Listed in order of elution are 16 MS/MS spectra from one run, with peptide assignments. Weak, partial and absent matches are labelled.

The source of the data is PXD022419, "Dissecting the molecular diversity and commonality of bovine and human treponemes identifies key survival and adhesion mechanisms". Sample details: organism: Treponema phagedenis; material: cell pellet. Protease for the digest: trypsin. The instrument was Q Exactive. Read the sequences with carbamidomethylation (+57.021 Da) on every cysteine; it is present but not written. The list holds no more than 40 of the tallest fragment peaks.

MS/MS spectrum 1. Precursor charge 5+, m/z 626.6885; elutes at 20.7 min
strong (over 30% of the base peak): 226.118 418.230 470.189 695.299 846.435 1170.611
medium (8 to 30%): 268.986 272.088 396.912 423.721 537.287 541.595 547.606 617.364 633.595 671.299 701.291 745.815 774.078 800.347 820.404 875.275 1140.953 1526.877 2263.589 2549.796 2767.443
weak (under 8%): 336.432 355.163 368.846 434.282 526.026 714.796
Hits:
1. KPDSENEKSDSDSAPQEDPGAVGGDAKPSSK (prob. 90%)
Peak labels: [(418.23, "y4"), (617.36, "y6"), (846.44, "y9"), (423.72, "y9++"), (537.29, "y12++"), (1170.61, "y13"), (820.40, "y17++"), (671.30, "b6"), (800.35, "b7"), (745.82, "b14++"), (701.29, "b13-H2O++"), (226.12, "int. PQ"), (355.16, "int. PQE"), (470.19, "int. PQED")]

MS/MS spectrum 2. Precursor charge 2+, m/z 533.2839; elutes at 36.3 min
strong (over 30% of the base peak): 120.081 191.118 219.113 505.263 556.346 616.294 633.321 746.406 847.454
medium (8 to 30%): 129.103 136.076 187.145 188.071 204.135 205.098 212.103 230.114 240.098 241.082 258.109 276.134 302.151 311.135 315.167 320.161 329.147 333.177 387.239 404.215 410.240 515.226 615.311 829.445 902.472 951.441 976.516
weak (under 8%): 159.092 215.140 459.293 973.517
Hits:
1. AFTIQTAEGK (prob. 99%)
Peak labels: [(204.14, "y2"), (333.18, "y3"), (404.22, "y4"), (505.26, "y5"), (633.32, "y6"), (746.41, "y7"), (847.45, "y8"), (219.11, "b2"), (320.16, "b3"), (129.10, "y1-H2O"), (315.17, "y3-H2O"), (615.31, "y6-H2O"), (616.29, "y6-NH3"), (829.45, "y8-H2O"), (976.52, "y9-H2O"), (302.15, "b3-H2O"), (191.12, "a2"), (187.15, "int. TI-CO"), (212.10, "int. QT-H2O"), (215.14, "int. TI"), (230.11, "int. QT"), (240.10, "int. AEG-H2O"), (258.11, "int. AEG"), (120.08, "imm. F")]

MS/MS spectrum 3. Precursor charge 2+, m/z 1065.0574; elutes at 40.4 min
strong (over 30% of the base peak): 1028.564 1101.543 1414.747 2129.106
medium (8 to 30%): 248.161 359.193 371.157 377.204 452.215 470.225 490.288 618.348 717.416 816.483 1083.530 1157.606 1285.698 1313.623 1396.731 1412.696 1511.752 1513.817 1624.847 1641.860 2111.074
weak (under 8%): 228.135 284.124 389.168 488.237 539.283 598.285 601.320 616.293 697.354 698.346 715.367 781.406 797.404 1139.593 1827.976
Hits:
1. ATESVQVEKEPDVVQIETK (prob. 99%)
Peak labels: [(248.16, "y2"), (377.20, "y3"), (490.29, "y4"), (618.35, "y5"), (717.42, "y6"), (816.48, "y7"), (1028.56, "y9"), (1157.61, "y10"), (1285.70, "y11"), (1414.75, "y12"), (1513.82, "y13"), (1641.86, "y14"), (1827.98, "y16"), (389.17, "b4"), (488.24, "b5"), (616.29, "b6"), (715.37, "b7"), (1101.54, "b10"), (1313.62, "b12"), (1412.70, "b13"), (1511.75, "b14"), (359.19, "y3-H2O"), (601.32, "y5-NH3"), (1139.59, "y10-H2O"), (1396.73, "y12-H2O"), (1624.85, "y14-NH3"), (284.12, "b3-H2O"), (371.16, "b4-H2O"), (470.23, "b5-H2O"), (598.29, "b6-H2O"), (697.35, "b7-H2O"), (1083.53, "b10-H2O"), (2129.11, "prec"), (228.14, "int. VQ"), (539.28, "int. PDVVQ")]

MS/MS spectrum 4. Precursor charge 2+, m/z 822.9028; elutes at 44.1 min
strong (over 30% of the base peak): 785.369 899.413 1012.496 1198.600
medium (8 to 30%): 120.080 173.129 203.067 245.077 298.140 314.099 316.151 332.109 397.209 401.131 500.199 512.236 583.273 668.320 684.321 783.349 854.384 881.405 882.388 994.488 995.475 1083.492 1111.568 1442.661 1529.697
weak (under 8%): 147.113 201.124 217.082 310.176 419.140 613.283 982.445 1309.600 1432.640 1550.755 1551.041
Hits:
1. IVACEFISYDKDGK (prob. 60%)
Peak labels: [(147.11, "y1"), (1432.64, "y12"), (1309.60, "b11-NH3"), (120.08, "imm. F")]
Apparently also in the isolation window: ISDESVLNTTADSYK (2+), giving b2 201.12, y2 310.18, b3 316.15, y3 397.21, y4 512.24, y5 583.27, y6 684.32, y7 785.37, y8 899.41, y9 1012.50, y10 1111.57, y11 1198.60, y13 1442.66, y14 1529.70

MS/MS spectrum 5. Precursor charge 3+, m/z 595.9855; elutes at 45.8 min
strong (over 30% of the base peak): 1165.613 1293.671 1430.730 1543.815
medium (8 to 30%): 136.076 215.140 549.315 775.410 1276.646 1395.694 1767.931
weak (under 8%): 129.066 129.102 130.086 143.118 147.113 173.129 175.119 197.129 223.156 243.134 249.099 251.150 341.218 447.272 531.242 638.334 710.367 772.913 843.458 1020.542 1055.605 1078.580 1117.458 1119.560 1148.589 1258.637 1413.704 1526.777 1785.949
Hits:
1. EILHQSFRPEFLNR (prob. 99%)
Peak labels: [(175.12, "y1"), (549.32, "y4"), (775.41, "y6"), (1078.58, "y8"), (1165.61, "y9"), (1293.67, "y10"), (1430.73, "y11"), (1543.82, "y12"), (243.13, "b2"), (1148.59, "y9-NH3"), (1276.65, "y10-NH3"), (638.33, "y10-H2O++"), (1413.70, "y11-NH3"), (1526.78, "y12-NH3"), (215.14, "a2"), (1785.95, "prec"), (223.16, "int. LH-CO"), (251.15, "int. LH")]

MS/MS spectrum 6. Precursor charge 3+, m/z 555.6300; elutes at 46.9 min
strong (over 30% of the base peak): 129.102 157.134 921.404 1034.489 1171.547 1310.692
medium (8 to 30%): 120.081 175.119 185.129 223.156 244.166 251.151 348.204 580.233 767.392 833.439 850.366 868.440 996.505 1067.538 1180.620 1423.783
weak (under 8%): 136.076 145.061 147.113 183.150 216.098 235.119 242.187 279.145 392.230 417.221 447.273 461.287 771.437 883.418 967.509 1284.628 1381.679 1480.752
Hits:
1. AIVPIHIAGNVCNMR (prob. 99%)
Peak labels: [(175.12, "y1"), (580.23, "y4"), (850.37, "y7"), (921.40, "y8"), (1034.49, "y9"), (1171.55, "y10"), (1284.63, "y11"), (1381.68, "y12"), (1480.75, "y13"), (185.13, "b2"), (157.13, "a2"), (223.16, "int. IH-CO"), (251.15, "int. IH"), (348.20, "int. PIH"), (447.27, "int. VPIH"), (461.29, "int. PIHI")]

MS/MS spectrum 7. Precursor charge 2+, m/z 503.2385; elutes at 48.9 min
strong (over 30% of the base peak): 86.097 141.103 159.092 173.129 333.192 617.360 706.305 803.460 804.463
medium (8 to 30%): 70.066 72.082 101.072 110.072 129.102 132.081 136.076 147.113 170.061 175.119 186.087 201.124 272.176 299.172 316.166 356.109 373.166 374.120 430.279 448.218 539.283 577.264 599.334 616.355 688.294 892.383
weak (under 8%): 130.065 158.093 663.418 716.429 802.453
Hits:
1. LWEEDWK (prob. 99%)
Peak labels: [(147.11, "y1"), (333.19, "y2"), (448.22, "y3"), (577.26, "y4"), (706.31, "y5"), (892.38, "y6"), (129.10, "y1-H2O"), (316.17, "y2-NH3"), (688.29, "y5-H2O"), (272.18, "a2"), (356.11, "int. EED-H2O"), (374.12, "int. EED"), (86.10, "imm. L/I"), (159.09, "imm. W")]

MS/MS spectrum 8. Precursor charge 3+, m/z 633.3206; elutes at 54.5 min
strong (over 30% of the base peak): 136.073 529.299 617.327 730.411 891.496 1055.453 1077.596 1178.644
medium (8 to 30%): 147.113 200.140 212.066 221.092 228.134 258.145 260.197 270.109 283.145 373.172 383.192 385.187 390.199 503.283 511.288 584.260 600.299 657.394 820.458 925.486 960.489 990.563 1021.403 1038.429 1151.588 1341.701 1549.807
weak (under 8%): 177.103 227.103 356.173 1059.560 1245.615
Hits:
1. NNAFHIEGGDILNINEK (prob. 90%)
Peak labels: [(147.11, "y1"), (390.20, "y3"), (503.28, "y4"), (617.33, "y5"), (730.41, "y6"), (584.26, "b5"), (1055.45, "b10"), (258.15, "y2-H2O"), (373.17, "y3-NH3"), (600.30, "y5-NH3"), (212.07, "b2-NH3"), (1038.43, "b10-NH3"), (356.17, "int. AFH")]

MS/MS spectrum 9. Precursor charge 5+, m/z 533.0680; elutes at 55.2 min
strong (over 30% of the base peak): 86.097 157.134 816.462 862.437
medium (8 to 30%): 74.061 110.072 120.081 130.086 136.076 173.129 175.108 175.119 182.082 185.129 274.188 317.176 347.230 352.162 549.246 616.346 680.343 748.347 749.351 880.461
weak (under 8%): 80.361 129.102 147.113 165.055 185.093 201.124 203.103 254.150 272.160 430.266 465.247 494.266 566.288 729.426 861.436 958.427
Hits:
1. DVHLIHVEPERDFTPDLVCDVR (prob. 90%)
Peak labels: [(175.12, "y1"), (274.19, "y2"), (549.25, "y4"), (352.16, "b3"), (465.25, "b4"), (272.16, "b7+++"), (74.06, "imm. T"), (86.10, "imm. L/I"), (110.07, "imm. H"), (120.08, "imm. F")]
Apparently also in the isolation window: ALSIWM(ox)SIK (2+), giving y1 147.11, b2 185.13, y3 347.23, y4 494.27, y5 680.34, y7 880.46

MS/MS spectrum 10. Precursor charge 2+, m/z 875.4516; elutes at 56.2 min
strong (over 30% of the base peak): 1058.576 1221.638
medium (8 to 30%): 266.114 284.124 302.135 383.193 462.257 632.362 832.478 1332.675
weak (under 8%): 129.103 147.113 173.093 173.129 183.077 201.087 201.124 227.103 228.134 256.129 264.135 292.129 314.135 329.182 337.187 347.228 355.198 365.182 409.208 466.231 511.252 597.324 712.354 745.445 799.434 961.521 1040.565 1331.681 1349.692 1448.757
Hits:
1. EATVQYPESIGIDSLK (prob. 99%)
Peak labels: [(147.11, "y1"), (347.23, "y3"), (462.26, "y4"), (632.36, "y6"), (745.45, "y7"), (832.48, "y8"), (961.52, "y9"), (1058.58, "y10"), (1221.64, "y11"), (1349.69, "y12"), (1448.76, "y13"), (201.09, "b2"), (302.14, "b3"), (129.10, "y1-H2O"), (1040.57, "y10-H2O"), (1331.68, "y12-H2O"), (1332.68, "y12-NH3"), (183.08, "b2-H2O"), (284.12, "b3-H2O"), (383.19, "b4-H2O"), (511.25, "b5-H2O"), (173.09, "a2"), (173.13, "int. TV-CO"), (201.12, "int. TV"), (227.10, "int. PE"), (228.13, "int. VQ"), (264.14, "int. QY-CO"), (292.13, "int. QY"), (314.14, "int. PES"), (329.18, "int. TVQ"), (597.32, "int. PESIGI")]

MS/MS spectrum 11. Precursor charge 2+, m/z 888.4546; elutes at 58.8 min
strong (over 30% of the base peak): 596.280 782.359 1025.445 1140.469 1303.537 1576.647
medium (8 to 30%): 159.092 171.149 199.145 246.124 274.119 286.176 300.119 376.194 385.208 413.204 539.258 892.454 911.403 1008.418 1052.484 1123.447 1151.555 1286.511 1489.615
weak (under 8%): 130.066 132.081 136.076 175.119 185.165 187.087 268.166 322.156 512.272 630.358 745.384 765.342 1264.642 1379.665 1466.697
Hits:
1. VLPSDIVCFDNQQIK (prob. 90%)
Peak labels: [(630.36, "y5"), (745.38, "y6"), (892.45, "y7"), (1052.48, "y8"), (1151.56, "y9"), (1264.64, "y10"), (1379.67, "y11"), (1466.70, "y12"), (512.27, "b5"), (185.17, "a2")]
Apparently also in the isolation window: VVSWYDNEWGYSNR (2+), giving y1 175.12, b2 199.15, b3 286.18, y3 376.19, y4 539.26, y5 596.28, y6 782.36, y7 911.40, y8 1025.45, y9 1140.47, y10 1303.54, y11 1489.62, y12 1576.65

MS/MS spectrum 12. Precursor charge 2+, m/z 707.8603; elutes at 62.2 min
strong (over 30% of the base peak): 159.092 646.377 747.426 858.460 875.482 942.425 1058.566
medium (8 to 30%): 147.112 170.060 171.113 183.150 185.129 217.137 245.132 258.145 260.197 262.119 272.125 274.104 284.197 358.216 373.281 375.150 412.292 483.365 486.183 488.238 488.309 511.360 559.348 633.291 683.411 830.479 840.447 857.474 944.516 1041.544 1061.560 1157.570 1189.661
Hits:
1. (ac)-SKTIDFFLCNK (prob. 55%)
Peak labels: [(147.11, "y1"), (1157.57, "y9"), (258.15, "b2")]
Apparently also in the isolation window: KVALVGDFNNWQTSADLLK (3+), giving y2 260.20, y3 373.28, b4 412.29, y4 488.31, b5 511.36, y5 559.35, y6 646.38, b7 683.41, y7 747.43, b8 830.48, y8 875.48, b9 944.52, b10 1058.57, y9 1061.56

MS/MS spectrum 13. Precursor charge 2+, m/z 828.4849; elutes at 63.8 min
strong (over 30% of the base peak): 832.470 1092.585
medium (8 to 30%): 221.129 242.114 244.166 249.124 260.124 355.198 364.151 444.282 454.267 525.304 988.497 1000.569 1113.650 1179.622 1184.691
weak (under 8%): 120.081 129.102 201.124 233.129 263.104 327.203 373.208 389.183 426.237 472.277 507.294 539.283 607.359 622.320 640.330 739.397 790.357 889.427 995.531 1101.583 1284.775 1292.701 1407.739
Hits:
1. SATIVAIGEGTLVSIPK (prob. 90%)
Peak labels: [(244.17, "y2"), (444.28, "y4"), (1000.57, "y10"), (1113.65, "y11"), (1184.69, "y12"), (260.12, "b3"), (373.21, "b4"), (472.28, "b5"), (129.10, "y1-H2O"), (242.11, "b3-H2O"), (355.20, "b4-H2O"), (454.27, "b5-H2O"), (525.30, "b6-H2O")]
Apparently also in the isolation window: TFDLSPYPQYVGLR (2+), giving b2 249.12, b3 364.15, y5 607.36, y7 832.47, y8 995.53, y9 1092.59, y10 1179.62, y11 1292.70

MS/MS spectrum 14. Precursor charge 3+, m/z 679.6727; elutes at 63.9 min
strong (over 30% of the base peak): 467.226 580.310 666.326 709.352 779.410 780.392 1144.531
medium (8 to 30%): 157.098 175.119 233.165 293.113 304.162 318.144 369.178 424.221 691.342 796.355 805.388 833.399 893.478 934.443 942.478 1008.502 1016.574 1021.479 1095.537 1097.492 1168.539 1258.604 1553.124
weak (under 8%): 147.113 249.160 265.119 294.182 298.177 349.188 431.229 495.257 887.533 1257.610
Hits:
1. KGYPGYLYSDLAELYER (prob. 99%)
Peak labels: [(175.12, "y1"), (304.16, "y2"), (467.23, "y3"), (580.31, "y4"), (709.35, "y5"), (780.39, "y6"), (893.48, "y7"), (1008.50, "y8"), (1095.54, "y9"), (1258.60, "y10"), (349.19, "b3"), (666.33, "b6"), (779.41, "b7"), (942.48, "b8"), (1144.53, "b10"), (1257.61, "b11"), (691.34, "y5-H2O"), (265.12, "int. YE-CO"), (293.11, "int. YE"), (318.14, "int. GYP"), (431.23, "int. PGYL")]

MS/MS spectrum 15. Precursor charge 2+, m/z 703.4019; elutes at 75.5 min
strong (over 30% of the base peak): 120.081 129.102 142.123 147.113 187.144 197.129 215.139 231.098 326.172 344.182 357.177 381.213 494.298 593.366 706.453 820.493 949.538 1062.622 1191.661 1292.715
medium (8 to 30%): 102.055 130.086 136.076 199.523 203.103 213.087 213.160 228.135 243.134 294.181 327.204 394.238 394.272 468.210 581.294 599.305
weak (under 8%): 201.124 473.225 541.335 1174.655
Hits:
1. ITELENLVLSFK (prob. 99%)
Peak labels: [(147.11, "y1"), (294.18, "y2"), (381.21, "y3"), (494.30, "y4"), (593.37, "y5"), (706.45, "y6"), (820.49, "y7"), (949.54, "y8"), (1062.62, "y9"), (1191.66, "y10"), (1292.72, "y11"), (215.14, "b2"), (344.18, "b3"), (129.10, "y1-H2O"), (130.09, "y1-NH3"), (197.13, "b2-H2O"), (326.17, "b3-H2O"), (187.14, "a2"), (201.12, "int. LS"), (203.10, "int. TE-CO"), (213.09, "int. TE-H2O"), (213.16, "int. LV"), (228.14, "int. NL"), (231.10, "int. TE"), (243.13, "int. EL"), (327.20, "int. NLV"), (357.18, "int. LEN"), (473.23, "int. TELE"), (102.06, "imm. E"), (120.08, "imm. F")]

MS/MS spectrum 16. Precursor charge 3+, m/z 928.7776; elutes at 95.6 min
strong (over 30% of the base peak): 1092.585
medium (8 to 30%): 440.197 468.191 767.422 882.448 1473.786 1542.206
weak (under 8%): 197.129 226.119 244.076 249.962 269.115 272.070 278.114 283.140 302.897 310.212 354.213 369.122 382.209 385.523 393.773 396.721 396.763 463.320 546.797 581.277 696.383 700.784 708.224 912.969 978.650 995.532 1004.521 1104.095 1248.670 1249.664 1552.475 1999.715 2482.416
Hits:
1. (pyro)-QCPVIADNWEDPQGVPIDAFLFGGR (prob. 90%)
Peak labels: [(696.38, "y6"), (767.42, "y7"), (882.45, "y8"), (995.53, "y9"), (1092.59, "y10"), (546.80, "y10++"), (1248.67, "y12"), (1473.79, "y14"), (272.07, "b2"), (369.12, "b3"), (468.19, "b4"), (581.28, "b5"), (244.08, "a2"), (440.20, "a4"), (197.13, "int. PV"), (226.12, "int. PQ"), (283.14, "int. PQG"), (310.21, "int. PVI"), (382.21, "int. PQGV")]